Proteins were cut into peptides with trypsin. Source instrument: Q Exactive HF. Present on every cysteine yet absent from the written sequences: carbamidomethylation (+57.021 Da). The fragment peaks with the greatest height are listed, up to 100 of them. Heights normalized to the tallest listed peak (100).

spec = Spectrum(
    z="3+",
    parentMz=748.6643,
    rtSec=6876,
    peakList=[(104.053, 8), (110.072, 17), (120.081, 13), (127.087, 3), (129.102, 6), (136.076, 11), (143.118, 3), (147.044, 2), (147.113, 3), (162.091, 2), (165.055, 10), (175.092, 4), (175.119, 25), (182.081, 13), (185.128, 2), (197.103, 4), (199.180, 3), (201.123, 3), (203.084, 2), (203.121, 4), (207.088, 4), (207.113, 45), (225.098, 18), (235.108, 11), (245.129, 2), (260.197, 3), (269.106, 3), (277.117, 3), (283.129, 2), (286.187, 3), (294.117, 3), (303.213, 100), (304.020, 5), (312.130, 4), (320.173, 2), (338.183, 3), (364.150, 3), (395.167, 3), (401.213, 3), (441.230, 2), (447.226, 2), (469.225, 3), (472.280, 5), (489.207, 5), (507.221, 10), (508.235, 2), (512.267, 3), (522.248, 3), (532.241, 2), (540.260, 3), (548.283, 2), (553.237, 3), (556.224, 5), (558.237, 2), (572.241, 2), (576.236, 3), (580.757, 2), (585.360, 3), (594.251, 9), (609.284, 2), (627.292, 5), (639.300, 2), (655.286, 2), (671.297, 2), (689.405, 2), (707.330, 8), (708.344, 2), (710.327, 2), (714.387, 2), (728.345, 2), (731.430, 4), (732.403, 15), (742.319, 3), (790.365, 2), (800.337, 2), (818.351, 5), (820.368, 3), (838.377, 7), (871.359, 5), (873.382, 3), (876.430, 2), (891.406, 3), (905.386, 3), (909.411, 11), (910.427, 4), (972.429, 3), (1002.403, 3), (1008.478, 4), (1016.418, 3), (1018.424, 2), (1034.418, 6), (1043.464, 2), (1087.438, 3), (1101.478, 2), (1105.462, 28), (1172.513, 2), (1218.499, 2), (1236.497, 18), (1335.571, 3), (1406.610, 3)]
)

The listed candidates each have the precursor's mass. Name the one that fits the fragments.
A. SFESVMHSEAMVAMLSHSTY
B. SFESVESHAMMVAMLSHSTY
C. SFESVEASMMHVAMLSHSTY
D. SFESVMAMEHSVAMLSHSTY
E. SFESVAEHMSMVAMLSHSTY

A

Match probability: 99%
Assignments: 182.081 (y1 +Y), 283.129 (y2 +T), 507.221 (y4 +HS), 594.251 (y5 +S), 707.330 (y6 +L), 838.377 (y7 +M), 909.411 (y8 +A), 1008.478 (y9 +V), 235.108 (b2 +SF), 364.150 (b3 +E), 818.351 (b7), 905.386 (b8 +S), 1034.418 (b9 +E), 1105.462 (b10 +A), 553.237 (b10(2+)), 1236.497 (b11 +M), 1335.571 (b12 +V), 1406.610 (b13 +A), 489.207 (y4-18), 576.236 (y5-18), 820.368 (y7-18), 891.406 (y8-18), 532.241 (b5-18), 800.337 (b7-18), 1016.418 (b9-18), 1218.499 (b11-18), 972.429 (b18-18(2+)), 207.113 (a2), 197.103 (int. HS-28), 201.123 (int. LS), 203.084 (int. AM), 207.088 (int. HS-18), 225.098 (int. HS), 269.106 (int. MH), 277.117 (int. FE), 294.117 (int. SHS-18), 312.130 (int. SHS), 320.173 (int. LSH-18), 338.183 (int. LSH), 469.225 (int. MLSH), 104.053 (immonium M), 110.072 (immonium H), 120.081 (immonium F), 136.076 (immonium Y)